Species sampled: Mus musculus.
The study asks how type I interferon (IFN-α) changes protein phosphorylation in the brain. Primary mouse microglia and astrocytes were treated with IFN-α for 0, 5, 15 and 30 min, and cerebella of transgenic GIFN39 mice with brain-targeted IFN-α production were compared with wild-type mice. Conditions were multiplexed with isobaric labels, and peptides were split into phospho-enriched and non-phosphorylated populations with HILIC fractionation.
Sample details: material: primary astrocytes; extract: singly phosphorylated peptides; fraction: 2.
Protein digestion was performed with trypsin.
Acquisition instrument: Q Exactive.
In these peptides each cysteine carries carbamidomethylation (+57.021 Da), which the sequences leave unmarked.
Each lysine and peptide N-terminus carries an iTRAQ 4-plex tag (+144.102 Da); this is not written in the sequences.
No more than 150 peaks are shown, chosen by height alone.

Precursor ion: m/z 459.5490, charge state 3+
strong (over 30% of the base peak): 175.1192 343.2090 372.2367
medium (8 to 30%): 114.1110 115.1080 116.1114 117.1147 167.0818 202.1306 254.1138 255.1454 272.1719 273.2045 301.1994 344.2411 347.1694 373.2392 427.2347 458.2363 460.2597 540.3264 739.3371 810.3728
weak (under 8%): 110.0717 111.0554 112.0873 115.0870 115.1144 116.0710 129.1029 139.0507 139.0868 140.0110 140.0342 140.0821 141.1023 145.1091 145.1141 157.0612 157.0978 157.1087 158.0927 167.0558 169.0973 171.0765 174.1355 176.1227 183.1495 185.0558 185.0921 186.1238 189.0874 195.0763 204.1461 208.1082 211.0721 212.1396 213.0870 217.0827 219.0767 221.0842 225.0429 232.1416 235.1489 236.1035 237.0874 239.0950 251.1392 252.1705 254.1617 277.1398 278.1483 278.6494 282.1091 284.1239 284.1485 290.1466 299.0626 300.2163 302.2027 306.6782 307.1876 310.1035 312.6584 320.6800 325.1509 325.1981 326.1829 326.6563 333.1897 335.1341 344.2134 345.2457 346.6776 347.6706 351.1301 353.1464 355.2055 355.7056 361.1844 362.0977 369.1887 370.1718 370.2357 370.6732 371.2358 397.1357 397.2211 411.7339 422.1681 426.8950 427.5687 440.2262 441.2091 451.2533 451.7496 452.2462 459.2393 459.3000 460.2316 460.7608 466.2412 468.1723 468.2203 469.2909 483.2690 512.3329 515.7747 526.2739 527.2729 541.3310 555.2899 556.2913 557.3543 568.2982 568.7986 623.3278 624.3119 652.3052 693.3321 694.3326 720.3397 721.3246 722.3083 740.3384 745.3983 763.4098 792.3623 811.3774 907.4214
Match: GVAPADS(ph)PDAPR
Conf.: 0.99
Molecular formula: C52[13C]3H90N16[15N]O22P
Calculated monoisotopic mass: 1375.6255 Da
Precursor mass error: -0.2 ppm
Bond coverage: 9 of 11
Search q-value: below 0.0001
Source protein: Ankyrin repeat and IBR domain-containing protein 1 (Ankib1, Q6ZPS6)
Protein positions: 732-743
Organism: Mus musculus
Peaks accounted for: immonium R-NH3 = 112.0873, reporter = 114.1110, reporter = 115.1080, reporter = 115.1144, reporter = 116.1114, reporter = 117.1147, internal-AP-CO = 141.1023, intact tag = 145.1091, y1-H2O = 157.1087, y1-NH3 = 158.0927, internal-AP = 169.0973, a1 = 174.1355, y1 = 175.1192, y1 isotope = 176.1227, internal-PD-CO = 185.0921, b1 = 202.1306, internal-PD = 213.0870, y2-H2O = 254.1617, y2-NH3 = 255.1454, y2 = 272.1719, a2 = 273.2045, y5++ = 278.1483, y5++ isotope = 278.6494, internal-PAD = 284.1239, b2 = 301.1994, b2 isotope = 302.2027, y6-H3PO4++ = 312.6584, y3-H2O = 325.1981, y3-NH3 = 326.1829, y3 = 343.2090, y3 isotope = 344.2134, a3 = 344.2411, a3 isotope = 345.2457, y7-H3PO4++ = 370.1718, y7-H3PO4++ isotope = 370.6732, b3 = 372.2367, b3 isotope = 373.2392, prec-H3PO4+++ = 426.8950, y4-H2O = 440.2262, y4-NH3 = 441.2091, b4 = 469.2909, a5 = 512.3329, b5 = 540.3264, b5 isotope = 541.3310, y5 = 555.2899, y5 isotope = 556.2913, y6-H3PO4 = 624.3119, y7-H3PO4 = 739.3371, y7-H3PO4 isotope = 740.3384, y8-H3PO4 = 810.3728, y8-H3PO4 isotope = 811.3774, y9-H3PO4 = 907.4214